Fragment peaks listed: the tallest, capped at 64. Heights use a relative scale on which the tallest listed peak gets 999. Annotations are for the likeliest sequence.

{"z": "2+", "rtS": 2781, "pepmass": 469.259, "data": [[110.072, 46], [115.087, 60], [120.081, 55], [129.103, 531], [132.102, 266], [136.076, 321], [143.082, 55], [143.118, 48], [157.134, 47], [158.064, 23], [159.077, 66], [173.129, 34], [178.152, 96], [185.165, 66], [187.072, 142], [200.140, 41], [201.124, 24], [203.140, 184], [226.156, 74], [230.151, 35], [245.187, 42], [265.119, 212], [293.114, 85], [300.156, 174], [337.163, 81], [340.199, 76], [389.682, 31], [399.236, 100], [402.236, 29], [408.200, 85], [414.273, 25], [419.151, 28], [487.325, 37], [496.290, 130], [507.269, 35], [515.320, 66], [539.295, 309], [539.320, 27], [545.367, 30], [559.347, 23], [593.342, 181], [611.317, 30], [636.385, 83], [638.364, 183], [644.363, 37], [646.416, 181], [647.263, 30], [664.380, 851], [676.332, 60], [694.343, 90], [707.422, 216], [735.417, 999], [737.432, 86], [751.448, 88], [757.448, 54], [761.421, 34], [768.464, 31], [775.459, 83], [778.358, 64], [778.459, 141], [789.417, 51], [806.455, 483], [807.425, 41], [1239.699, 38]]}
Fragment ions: 132.102 -> y1 +L | 203.140 -> y2 +A | 340.199 -> y3 +H | 539.295 -> y6 +AGA | 638.364 -> y7 +V | 751.448 -> y8 +L | 187.072 -> b2 +GE | 300.156 -> b3 +L | 159.077 -> a2 | 110.072 -> imm H
Peptide: GELVAGAHAL
Reliability: almost certain, 99%
Modified residues: none
Chemical formula: C41H68N12O13
Matched intensity: 19%
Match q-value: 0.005
Neutral mass: 936.503 Da
Residues the ladder does not order: G1-E2, A5-A7
Another precursor seems to contribute: YETKTALL (2+), giving 245.187 -> y2 | 293.114 -> b2 | 545.367 -> y5 | 646.416 -> y6 | 694.343 -> b6 | 775.459 -> y7 | 807.425 -> b7

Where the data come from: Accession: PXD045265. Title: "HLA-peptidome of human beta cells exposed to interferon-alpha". The sample was prepared from Homo sapiens. Conditions of this sample: strain: ECN90 beta-cell line; material: pancreatic beta cells; treatment: interferon-alpha; fraction: odd HPLC fractions pool. The peptides were analyzed without enzymatic digestion. Spectrometer: Q Exactive HF.